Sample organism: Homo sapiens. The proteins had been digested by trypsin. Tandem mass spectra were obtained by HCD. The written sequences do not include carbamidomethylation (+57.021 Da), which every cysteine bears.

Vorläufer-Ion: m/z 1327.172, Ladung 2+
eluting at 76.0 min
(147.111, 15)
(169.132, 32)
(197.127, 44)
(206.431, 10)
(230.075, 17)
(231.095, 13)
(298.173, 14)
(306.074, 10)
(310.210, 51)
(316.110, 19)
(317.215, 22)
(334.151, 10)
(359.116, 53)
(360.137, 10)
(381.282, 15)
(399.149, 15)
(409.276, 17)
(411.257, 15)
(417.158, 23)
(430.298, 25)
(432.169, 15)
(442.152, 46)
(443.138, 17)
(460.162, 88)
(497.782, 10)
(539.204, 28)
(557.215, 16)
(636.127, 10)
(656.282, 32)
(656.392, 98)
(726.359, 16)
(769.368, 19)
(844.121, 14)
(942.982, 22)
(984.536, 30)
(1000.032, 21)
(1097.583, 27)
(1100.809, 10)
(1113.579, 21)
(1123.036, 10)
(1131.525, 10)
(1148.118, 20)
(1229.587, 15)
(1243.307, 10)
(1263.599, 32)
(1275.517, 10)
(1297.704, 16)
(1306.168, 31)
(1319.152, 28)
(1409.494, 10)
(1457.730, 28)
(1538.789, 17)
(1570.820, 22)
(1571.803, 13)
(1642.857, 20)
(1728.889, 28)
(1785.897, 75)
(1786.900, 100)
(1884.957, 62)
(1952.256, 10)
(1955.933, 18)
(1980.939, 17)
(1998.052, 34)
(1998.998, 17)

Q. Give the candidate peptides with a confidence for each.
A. [Carbamyl]-GEETPVIVGSALCALEGRDPELGLK
ID confidence: high
Lower-ranked matches: n/a

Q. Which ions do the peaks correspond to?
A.
* 147.111 = y1
* 169.132 = int. PV-CO
* 197.127 = int. PV
* 230.075 = b2
* 231.095 = int. ET
* 298.173 = int. TPV
* 310.210 = int. PVI
* 317.215 = y3
* 359.116 = b3
* 360.137 = int. EET
* 409.276 = int. PVIV
* 411.257 = int. TPVI
* 430.298 = y4
* 432.169 = a4
* 442.152 = b4-H2O
* 460.162 = b4
* 539.204 = b5-H2O
* 557.215 = b5
* 656.282 = b6
* 656.392 = y6
* 769.368 = b7
* 942.982 = y18++
* 984.536 = y9
* 1097.583 = y21++
* 1113.579 = y10
* 1148.118 = y22++
* 1297.704 = y12
* 1457.730 = y13
* 1570.820 = y14
* 1728.889 = y16
* 1785.897 = y17
* 1786.900 = y17 13C
* 1884.957 = y18
* 1998.052 = y19

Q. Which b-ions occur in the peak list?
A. b2, b3, b4, b5, b6 and b7.